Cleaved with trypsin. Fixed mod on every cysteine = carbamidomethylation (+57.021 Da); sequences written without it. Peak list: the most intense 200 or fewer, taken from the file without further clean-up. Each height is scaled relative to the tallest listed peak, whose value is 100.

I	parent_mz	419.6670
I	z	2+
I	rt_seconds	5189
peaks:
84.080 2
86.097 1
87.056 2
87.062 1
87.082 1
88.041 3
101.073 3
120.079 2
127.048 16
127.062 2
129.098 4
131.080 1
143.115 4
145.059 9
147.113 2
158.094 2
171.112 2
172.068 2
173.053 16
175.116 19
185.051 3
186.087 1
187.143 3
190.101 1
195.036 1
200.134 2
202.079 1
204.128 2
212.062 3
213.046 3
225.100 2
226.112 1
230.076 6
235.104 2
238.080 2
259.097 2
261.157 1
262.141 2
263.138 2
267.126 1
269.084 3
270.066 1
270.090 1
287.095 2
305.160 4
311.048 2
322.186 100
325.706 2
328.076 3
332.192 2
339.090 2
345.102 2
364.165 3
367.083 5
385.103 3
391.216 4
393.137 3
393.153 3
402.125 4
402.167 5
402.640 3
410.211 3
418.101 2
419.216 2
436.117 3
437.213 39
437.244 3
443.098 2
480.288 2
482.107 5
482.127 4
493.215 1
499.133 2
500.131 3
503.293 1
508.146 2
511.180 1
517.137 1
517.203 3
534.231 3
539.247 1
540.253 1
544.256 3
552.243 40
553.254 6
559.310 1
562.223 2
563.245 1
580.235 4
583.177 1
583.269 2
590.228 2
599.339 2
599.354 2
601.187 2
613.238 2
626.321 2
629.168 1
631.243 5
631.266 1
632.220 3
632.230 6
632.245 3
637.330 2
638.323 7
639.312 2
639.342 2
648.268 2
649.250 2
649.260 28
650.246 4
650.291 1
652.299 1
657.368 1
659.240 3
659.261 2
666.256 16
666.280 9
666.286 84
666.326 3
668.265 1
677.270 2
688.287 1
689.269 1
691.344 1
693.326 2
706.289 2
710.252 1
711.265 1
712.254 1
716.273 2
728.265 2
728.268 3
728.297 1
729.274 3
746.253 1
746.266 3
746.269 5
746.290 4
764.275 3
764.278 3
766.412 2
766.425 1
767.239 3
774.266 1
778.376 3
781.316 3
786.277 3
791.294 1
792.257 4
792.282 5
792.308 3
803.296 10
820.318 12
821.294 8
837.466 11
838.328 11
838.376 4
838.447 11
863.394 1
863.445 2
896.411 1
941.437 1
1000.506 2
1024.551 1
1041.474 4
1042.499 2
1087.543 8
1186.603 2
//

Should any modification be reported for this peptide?
Yes, it bears deamidation on N5.

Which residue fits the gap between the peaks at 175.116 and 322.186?
Taking the difference yields 147.070, in agreement with phenylalanine (F), residue mass 147.068.

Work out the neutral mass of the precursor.
Applying (m/z − 1.00728) × 2 yields 837.319 Da.

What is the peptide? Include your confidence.
  GDNDN[Deamidated]FR (confident, 99%)

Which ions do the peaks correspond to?
imm N (87.056), imm F (120.079), a2 (145.059), y1-NH3 (158.094), b2 (173.053), y1 (175.116), internal DN (230.076), b3-H2O (269.084), b3-NH3 (270.066), b3 (287.095), y2-NH3 (305.160), y2 (322.186), internal DND (345.102), b4-NH3 (385.103), b4 (402.125), y3 (437.213), b5-H2O (499.133), b5-NH3 (500.131), y4-H2O (534.231), y4 (552.243), y5-H2O (648.268), y5-NH3 (649.260), y5 (666.286), y6-NH3 (764.278), y6 (781.316), precursor (838.328)

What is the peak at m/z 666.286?
The peak at m/z 666.286 is y5: the last 5 residues (NDNFR), charge 1+.

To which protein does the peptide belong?
Urease subunit beta (ureB, P69996, Helicobacter pylori), residues 395 to 401.

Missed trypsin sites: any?
None.